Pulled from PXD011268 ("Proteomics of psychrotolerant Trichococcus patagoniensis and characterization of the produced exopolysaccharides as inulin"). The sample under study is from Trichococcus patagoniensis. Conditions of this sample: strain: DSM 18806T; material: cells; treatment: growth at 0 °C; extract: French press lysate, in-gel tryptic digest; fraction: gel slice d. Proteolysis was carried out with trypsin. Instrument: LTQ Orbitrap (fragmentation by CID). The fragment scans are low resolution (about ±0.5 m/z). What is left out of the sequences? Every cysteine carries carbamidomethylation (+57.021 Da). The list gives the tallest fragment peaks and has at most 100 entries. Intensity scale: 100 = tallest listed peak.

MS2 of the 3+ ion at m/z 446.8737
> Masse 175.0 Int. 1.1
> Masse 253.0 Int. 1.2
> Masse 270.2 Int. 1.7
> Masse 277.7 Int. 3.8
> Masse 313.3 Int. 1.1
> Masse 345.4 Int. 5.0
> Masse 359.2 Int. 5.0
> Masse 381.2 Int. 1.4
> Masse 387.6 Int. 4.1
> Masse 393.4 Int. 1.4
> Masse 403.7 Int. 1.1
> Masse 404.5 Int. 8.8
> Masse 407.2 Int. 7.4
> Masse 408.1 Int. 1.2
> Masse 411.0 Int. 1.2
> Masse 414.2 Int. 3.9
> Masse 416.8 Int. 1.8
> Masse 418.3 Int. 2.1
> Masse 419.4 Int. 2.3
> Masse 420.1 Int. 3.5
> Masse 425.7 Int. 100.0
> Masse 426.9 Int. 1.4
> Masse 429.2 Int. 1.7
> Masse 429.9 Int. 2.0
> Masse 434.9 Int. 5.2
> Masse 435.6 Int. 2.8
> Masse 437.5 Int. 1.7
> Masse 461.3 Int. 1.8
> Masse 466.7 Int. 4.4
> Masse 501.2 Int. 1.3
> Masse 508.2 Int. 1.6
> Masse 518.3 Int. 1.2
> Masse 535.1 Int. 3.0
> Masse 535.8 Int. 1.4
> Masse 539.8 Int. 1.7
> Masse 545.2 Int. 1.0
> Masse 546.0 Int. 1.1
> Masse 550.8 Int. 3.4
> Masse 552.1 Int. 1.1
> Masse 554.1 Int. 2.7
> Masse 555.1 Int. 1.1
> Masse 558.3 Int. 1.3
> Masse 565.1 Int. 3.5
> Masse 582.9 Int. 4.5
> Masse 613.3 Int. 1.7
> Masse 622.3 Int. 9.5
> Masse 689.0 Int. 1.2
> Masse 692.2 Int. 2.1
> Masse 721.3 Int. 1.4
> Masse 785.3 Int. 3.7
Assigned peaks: 622.3 [y5] | 407.2 [b3] | 359.2 [b5^2] | 582.9 [b9^2] | 466.7 [y7^2] | 387.6 [b6^2] | 277.7 [b4^2] | 785.3 [y6] | 565.1 [y4] | 535.1 [y8^2] | 554.1 [b4] | 418.3 [y3] | 408.1 [b3+i] | 555.1 [b4+i]
Ranked matches: {"LRHM[Oxidation]YGM[Oxidation]NER": "99%"}
Formula: C54H87N19O17S2
Calculated mass: 1337.5969 Da
Precursor error: +1.8 ppm
Intensity explained: 24%
Cleavages seen: 7 of 9
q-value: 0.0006
From protein: Small ribosomal subunit protein uS4 (rpsD, A0A2T5IR70)
Organism: Trichococcus patagoniensis
Observed mass: 1337.599 Da
Stretches of unproven order: L1-R2, N8-E9